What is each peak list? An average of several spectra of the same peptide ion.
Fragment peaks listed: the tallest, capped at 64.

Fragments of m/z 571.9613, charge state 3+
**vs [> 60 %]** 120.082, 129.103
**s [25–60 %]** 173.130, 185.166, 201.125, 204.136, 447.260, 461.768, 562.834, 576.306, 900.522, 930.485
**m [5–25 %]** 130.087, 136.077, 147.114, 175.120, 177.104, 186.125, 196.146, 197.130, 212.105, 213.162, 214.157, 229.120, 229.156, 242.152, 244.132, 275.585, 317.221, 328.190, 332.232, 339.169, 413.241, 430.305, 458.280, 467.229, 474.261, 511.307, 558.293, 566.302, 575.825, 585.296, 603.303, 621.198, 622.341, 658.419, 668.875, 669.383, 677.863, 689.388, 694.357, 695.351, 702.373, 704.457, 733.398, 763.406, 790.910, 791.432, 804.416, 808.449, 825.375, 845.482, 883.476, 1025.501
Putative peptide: SLKFTEGFDIEN(deam)GKK
Match confidence: 0.99
Molecular formula: C77H120N18O26; Calculated mass: 1712.8621 Da; Bonds covered: 8 of 14; From protein: Glycerophosphodiester phosphodiesterase, periplasmic (glpQ, P09394); Taxon: Escherichia coli; Order not fixed by the main ion series: S1-L2, K3-G7, G13-K14
What each peak is: 129.103 y1-H2O, 120.082 F immonium, 173.130 a2, 201.125 b2, 576.306 y5, 447.260 y4, 804.416 y7, 147.114 y1, 689.388 y6, 332.232 y3, 1025.501 b9, 558.293 y5-H2O, 458.280 b4-H2O, 763.406 b7, 130.087 y1-NH3

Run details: Sample organism: Escherichia coli. These are HCD spectra.